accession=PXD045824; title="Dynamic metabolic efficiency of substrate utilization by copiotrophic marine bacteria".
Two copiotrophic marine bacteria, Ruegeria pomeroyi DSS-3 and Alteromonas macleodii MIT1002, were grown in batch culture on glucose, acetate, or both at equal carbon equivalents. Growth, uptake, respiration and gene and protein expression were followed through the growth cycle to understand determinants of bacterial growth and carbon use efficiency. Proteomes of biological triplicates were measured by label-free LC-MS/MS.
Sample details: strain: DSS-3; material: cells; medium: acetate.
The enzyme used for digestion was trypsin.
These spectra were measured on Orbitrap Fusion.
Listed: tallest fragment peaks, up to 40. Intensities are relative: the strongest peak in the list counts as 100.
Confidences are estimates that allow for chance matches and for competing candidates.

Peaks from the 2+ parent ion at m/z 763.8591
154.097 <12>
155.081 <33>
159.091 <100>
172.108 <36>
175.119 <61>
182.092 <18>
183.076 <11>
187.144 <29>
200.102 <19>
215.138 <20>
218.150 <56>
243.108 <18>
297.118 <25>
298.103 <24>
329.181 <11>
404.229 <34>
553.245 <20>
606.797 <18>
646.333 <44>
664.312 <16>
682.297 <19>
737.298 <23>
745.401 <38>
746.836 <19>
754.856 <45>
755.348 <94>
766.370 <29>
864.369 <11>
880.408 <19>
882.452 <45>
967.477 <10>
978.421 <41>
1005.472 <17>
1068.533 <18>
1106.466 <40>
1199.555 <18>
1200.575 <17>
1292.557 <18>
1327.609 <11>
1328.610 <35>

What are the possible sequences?
QADGSWHVNQWAK [99%]

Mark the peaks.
{"imm W": 159.091, "a(2)": 172.108, "b(2)-H2O": 182.092, "b(2)-NH3": 183.076, "b(2)": 200.102, "y(2)": 218.150, "int NQ": 243.108, "b(3)-H2O": 297.118, "b(3)-NH3": 298.103, "y(3)": 404.229, "b(10)-H2O++": 553.245, "y(10)++": 606.797, "y(5)": 646.333, "y(11)++": 664.312, "b(12)-NH3++": 682.297, "y(6)": 745.401, "precursor-H2O++": 754.856, "precursor-NH3++": 755.348, "b(8)-NH3": 864.369, "y(7)": 882.452, "y(8)": 1068.533, "b(10)-NH3": 1106.466, "b(11)-NH3": 1292.557, "y(11)": 1327.609}